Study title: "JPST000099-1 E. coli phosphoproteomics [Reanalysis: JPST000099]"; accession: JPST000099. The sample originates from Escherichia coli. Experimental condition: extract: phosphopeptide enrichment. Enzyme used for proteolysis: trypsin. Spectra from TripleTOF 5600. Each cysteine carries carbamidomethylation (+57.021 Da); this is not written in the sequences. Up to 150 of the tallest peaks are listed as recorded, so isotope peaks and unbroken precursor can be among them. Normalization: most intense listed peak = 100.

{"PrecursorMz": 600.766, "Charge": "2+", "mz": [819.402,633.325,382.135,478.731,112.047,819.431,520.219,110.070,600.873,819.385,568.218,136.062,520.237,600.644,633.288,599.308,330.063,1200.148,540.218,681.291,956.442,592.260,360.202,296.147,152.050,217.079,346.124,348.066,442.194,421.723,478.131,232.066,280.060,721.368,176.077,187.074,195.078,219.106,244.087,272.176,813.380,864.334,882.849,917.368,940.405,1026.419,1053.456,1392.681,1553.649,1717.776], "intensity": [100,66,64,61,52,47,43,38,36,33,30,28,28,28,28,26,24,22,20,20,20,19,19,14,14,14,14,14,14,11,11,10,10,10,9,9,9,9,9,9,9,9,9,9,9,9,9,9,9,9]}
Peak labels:
633.33: y5
382.14: b3
478.73: y7++
110.07: H immonium
819.39: y6
568.22: b4
520.24: y4
540.22: a4
681.29: b5
956.44: y7
592.26: p-NH3++
360.20: y3
217.08: a2
1026.42: b8
Proposed peptide: DEHWICGQR
Probability correct: 99%
Next best: none close
Share of listed intensity explained: 39%
Bonds covered: 6 of 8
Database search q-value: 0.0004
Measured neutral mass: 1199.517 Da
Order taken from the database: D1-E2, G7-Q8